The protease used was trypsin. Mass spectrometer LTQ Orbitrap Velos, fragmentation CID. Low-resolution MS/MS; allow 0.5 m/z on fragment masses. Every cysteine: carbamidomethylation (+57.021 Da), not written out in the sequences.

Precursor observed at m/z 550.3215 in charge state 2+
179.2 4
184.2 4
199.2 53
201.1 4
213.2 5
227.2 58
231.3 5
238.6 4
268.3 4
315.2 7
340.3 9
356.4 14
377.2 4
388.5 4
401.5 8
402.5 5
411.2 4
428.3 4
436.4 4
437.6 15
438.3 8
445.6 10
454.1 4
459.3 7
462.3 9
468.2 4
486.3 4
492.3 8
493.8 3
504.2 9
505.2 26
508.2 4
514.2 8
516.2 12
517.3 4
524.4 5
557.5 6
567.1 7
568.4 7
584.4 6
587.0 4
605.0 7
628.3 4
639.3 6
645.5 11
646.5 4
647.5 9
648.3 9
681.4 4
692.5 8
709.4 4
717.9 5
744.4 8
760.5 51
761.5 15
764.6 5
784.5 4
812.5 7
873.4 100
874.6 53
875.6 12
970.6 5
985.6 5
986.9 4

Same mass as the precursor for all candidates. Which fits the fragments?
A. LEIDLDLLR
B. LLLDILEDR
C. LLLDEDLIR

(C)
b and y ions matched in the spectrum: 9 for A, 10 for B and 12 for C.

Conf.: 99%
Matched peaks:
ion	m/z
a2	199.2
b2	227.2
b3	340.3
y3	401.5
y7^2	437.6
y4	516.2
y4 13C	517.3
b5	584.4
y5-NH3	628.3
y5	645.5
y5 13C	646.5
b6-H2O	681.4
y6	760.5
y6 13C	761.5
a7	784.5
b7	812.5
y7	873.4